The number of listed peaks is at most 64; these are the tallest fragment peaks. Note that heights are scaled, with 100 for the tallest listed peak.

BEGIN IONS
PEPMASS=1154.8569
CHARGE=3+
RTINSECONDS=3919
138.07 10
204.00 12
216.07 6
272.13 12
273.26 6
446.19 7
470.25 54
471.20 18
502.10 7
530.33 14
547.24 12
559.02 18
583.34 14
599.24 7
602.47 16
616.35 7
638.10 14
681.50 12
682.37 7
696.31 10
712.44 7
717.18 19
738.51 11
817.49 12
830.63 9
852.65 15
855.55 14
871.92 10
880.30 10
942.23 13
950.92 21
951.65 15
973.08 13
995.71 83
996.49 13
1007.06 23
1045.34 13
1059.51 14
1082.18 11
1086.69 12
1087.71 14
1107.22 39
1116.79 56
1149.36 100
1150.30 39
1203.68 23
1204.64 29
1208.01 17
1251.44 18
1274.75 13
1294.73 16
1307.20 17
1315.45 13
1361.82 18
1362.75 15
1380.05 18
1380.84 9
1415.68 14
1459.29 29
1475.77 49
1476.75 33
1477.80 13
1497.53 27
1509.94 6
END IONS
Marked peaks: y2 at 272.13; y4 at 470.25; y5 at 583.34; y8 at 855.55; y9²⁺ at 502.10; y10 at 1059.51; y11 at 1116.79; y11²⁺ at 559.02; y12 at 1203.68; y12²⁺ at 602.47; y13 at 1274.75; y13²⁺ at 638.10; y14 at 1361.82; y14²⁺ at 681.50; y15²⁺ at 717.18; y18²⁺ at 852.65; y24²⁺ at 1208.01; y25²⁺ at 1251.44; y26²⁺ at 1315.45; y27²⁺ at 1380.05; y29³⁺ at 973.08; y32³⁺ at 1087.71; b4 at 446.19; b5 at 547.24; b16²⁺ at 880.30; b30²⁺ at 1497.53; b6-H2O at 616.35; y10²⁺ or b5-NH3 at 530.33; y4+i at 471.20; y14+i at 1362.75
Peptide: DSQDTSAEQSDHDDEVASLASASGGFGSKIPTPR [near certain, 99%]
Modifications: none
Formula: C141H220N42O60
Calculated mass: 3461.5455 Da
Protein match: Enhancer of mRNA-decapping protein 4 (Edc4, Q3UJB9)
Organism: Mus musculus
Neutral mass: 3461.549 Da
Residues whose order the peaks leave open: D1-S2, Q3-D4, S6-A7, D11-V16, A17-L19, G27-K29, P31-T32, P33-R34

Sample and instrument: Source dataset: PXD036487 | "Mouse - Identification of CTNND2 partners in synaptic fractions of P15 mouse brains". In terms of species, the sample is from Mus musculus. The study seeks binding partners of the synaptic protein CTNND2 (delta-catenin) in developing synapses. Synaptic membrane fractions from postnatal day 15 mouse brains were immunoprecipitated with an anti-CTNND2 antibody or control rabbit IgG, and the bound proteins were identified by LC-MS/MS. The sample: strain: Swiss; material: brain synaptic membrane fraction; time: postnatal day 15. The protein sample was treated with trypsin for digestion. Fragmentation was carried out by HCD, with Orbitrap Fusion as the instrument. Expect fragment mass errors of up to 0.5 m/z.